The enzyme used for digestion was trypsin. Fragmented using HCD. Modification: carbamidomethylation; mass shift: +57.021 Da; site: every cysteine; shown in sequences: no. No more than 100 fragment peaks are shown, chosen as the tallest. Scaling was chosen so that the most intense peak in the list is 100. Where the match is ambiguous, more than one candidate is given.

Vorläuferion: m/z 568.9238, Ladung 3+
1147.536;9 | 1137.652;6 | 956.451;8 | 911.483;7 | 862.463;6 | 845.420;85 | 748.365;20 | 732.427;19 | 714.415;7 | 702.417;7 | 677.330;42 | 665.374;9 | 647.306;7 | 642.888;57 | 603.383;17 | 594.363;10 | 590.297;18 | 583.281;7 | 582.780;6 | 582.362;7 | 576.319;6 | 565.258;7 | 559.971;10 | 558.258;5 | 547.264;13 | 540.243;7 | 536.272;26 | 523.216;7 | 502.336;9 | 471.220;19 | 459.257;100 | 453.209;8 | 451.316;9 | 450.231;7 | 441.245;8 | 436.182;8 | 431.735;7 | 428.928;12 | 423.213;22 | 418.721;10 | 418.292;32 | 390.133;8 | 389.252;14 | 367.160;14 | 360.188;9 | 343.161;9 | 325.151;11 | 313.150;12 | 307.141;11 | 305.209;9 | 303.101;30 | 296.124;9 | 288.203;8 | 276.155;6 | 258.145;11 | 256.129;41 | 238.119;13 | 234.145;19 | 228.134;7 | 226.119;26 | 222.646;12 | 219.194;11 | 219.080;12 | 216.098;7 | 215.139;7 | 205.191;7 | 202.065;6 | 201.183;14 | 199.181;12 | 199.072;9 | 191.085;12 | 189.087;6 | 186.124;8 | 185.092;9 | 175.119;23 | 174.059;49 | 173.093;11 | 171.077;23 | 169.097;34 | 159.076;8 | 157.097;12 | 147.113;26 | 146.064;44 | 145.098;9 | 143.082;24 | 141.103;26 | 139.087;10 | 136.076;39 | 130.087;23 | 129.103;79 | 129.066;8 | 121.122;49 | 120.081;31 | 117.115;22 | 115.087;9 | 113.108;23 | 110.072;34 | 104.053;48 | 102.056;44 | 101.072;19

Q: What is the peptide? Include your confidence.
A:
- (ac)-MESPASSQPASMPQSK (very strong, 99%)

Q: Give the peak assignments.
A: imm. Q at 101.07, imm. E at 102.06, imm. M at 104.05, y1-18 at 129.10, y1-17 at 130.09, a1 at 146.06, y1 at 147.11, y3-17^2 at 173.09, b1 at 174.06, y2 at 234.15, int(SPA-18) at 238.12, int(SPA) at 256.13, b2 at 303.10, int(SQP) at 313.15, int(SPAS) at 343.16, b3 at 390.13, y8^2 at 423.21, y4-18 at 441.25, y4 at 459.26, int(PASSQ) at 471.22, y5 at 590.30, y6 at 677.33, y7 at 748.37, y8 at 845.42, y9-17 at 956.45, y11 at 1147.54